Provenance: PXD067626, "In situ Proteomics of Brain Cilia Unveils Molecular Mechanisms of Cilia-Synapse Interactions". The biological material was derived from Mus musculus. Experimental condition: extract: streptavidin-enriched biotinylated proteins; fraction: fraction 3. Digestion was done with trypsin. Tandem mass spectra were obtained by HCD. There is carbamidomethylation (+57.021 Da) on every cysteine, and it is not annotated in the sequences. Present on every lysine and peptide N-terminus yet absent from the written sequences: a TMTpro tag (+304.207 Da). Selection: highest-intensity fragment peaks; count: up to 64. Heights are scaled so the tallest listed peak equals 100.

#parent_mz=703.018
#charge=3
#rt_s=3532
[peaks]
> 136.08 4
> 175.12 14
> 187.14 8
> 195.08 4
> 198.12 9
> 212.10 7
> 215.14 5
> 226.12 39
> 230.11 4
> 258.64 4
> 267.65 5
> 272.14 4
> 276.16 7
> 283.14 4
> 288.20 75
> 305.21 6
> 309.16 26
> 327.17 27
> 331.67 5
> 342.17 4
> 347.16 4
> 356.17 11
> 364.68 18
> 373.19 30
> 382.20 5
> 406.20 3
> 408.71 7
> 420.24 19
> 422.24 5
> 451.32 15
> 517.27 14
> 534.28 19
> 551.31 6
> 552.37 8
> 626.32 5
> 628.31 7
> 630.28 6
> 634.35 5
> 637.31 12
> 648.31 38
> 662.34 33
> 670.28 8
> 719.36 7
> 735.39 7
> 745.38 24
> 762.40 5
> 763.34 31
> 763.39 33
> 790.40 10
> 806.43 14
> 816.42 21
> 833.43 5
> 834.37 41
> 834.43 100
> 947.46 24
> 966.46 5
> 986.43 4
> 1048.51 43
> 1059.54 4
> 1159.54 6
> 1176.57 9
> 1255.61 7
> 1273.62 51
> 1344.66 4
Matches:
#1 DNQTAPQTLADMGGDLR (prob. 99%)
Calculated mass: 2106.0336 Da
Explained intensity: 80%
Bonds covered: 14 of 16
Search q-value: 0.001
Order not fixed by the main ion series: G13-D15
Fragment annotation:
ion	m/z
y1	175.12
int TL-CO	187.14
int PQ-CO	198.12
int QT-H2O	212.10
int TL	215.14
int PQ	226.12
int QT	230.11
y2	288.20
whole tag	305.21
int PQT-H2O	309.16
int PQT	327.17
b1	420.24
y5	517.27
b2	534.28
int PQTLAD	626.32
y12-H2O 2+	628.31
a3	634.35
y12 2+	637.31
y6	648.31
b3	662.34
a4	735.39
b4-H2O	745.38
y7	763.34
b4	763.39
a5	806.43
b5-H2O	816.42
y8	834.37
b5	834.43
y9	947.46
y10	1048.51
b7	1059.54
y11-NH3	1159.54
y11	1176.57
y12-H2O	1255.61
y12	1273.62
y13	1344.66